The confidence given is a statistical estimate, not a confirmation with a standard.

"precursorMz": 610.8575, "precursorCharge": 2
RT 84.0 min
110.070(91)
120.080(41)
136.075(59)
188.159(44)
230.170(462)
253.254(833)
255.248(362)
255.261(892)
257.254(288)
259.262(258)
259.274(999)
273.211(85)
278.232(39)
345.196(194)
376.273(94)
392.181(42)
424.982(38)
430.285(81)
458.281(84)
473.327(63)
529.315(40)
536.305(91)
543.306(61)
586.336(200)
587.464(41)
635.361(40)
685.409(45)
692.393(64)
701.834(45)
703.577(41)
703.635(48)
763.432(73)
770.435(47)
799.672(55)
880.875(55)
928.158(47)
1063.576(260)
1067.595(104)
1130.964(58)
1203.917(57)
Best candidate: (tmt)-DLAGVC(cam)K(tmt)
How sure: fairly high, 90%
PTMs: a TMT 6/10/11-plex tag on the N-terminus, carbamidomethylation on C6 and a TMT 6/10/11-plex tag on K7
Calculated mass: 1219.7000 Da
Mass error: +0.3 ppm
Share of listed intensity explained: 22%
Cleavages seen: 6 of 6
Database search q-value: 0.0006
Protein match: CYTH domain-containing protein (MGAL_10B036946, A0A8B6CSL9)
Observed mass: 1219.700 Da
What each peak is:
| m/z | ion |
|---|---|
| 376.273 | y1 |
| 536.305 | y2 |
| 692.393 | y4 |
| 763.432 | y5 |
| 345.196 | b1 |
| 458.281 | b2 |
| 529.315 | b3 |
| 586.336 | b4 |
| 685.409 | b5 |
| 430.285 | a2 |
| 230.170 | intact tag |

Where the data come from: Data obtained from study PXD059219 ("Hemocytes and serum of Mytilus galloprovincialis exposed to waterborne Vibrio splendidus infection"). Species sampled: Mytilus galloprovincialis. Conditions of this sample: run type: fraction series; material: hemocytes; tmt mix: 5 control and 5 Vibrio splendidus infected pools; fraction: high pH fraction 5. Proteolysis: trypsin. The measurements were made on LTQ Orbitrap Elite.